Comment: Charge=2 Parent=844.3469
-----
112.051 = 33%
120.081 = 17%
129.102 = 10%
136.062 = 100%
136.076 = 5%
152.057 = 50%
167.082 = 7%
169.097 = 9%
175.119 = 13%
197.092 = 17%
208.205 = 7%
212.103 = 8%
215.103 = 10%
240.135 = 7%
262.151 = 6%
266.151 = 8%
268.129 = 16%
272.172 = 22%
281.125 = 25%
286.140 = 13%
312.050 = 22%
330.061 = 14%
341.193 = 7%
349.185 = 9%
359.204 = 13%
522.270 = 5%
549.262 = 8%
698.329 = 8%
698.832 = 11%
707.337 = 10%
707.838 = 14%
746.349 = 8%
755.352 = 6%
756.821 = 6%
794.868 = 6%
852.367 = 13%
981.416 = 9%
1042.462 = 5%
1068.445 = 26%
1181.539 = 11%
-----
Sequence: AGS[Phospho]PNLSESSEAESSR
Assignment confidence: confident, 99%
Mods: phosphorylation on S3
Error: +3.5 ppm
Share of listed intensity explained: 17%
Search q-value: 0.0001
Protein match: Uncharacterized protein (NCU04363, Q7RWR7)
Location: 511-526
Species: Neurospora crassa
Observed mass: 1686.679 Da
Fragment matches: y1 175.119; y2 262.151; y3 349.185; b6-H3PO4 522.270; y5 549.262; y8 852.367; y9 981.416; y10 1068.445; y11 1181.539

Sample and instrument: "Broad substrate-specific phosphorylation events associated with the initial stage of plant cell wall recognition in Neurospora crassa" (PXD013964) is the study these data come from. Biological source: Neurospora crassa. The protease used was trypsin. Instrument used: Q Exactive.